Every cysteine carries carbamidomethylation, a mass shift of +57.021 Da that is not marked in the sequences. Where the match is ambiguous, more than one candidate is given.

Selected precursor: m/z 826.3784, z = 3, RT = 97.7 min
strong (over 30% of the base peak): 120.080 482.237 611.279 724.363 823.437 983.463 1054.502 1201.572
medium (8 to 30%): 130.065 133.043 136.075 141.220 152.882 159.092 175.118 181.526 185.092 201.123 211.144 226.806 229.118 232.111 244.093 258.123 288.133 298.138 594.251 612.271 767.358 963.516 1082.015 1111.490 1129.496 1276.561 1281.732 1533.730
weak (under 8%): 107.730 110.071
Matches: {"EVSPPSSSSSPSFFACVLEGSYR": "good, 90%"}
PTMs: only the fixed ones | Protein match: WD domain, G-beta repeat-containing protein (TGME49_315140, A0A125YYT5) | Species: Toxoplasma gondii | Neutral mass: 2476.113 Da
Peak annotations: 120.080 is immonium F | 133.043 is immonium C(cam) | 136.075 is immonium Y | 175.118 is y1+ | 185.092 is internal-SP | 201.123 is a2+ | 229.118 is b2+ | 298.138 is b3-H2O+ | 482.237 is y4+ | 594.251 is y5-NH3+ | 611.279 is y5+ | 724.363 is y6+ | 823.437 is y7+ | 983.463 is y8+ | 1054.502 is y9+ | 1111.490 is b12-H2O+ | 1129.496 is b12+ | 1201.572 is y10+ | 1276.561 is b13+

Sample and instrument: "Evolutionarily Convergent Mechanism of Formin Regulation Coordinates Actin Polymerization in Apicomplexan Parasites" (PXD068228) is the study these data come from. Derived from Toxoplasma gondii ME49. Conditions of this sample: strain: ME49; extract: in-gel tryptic digest. Enzyme: trypsin. Spectrometer: Orbitrap Eclipse.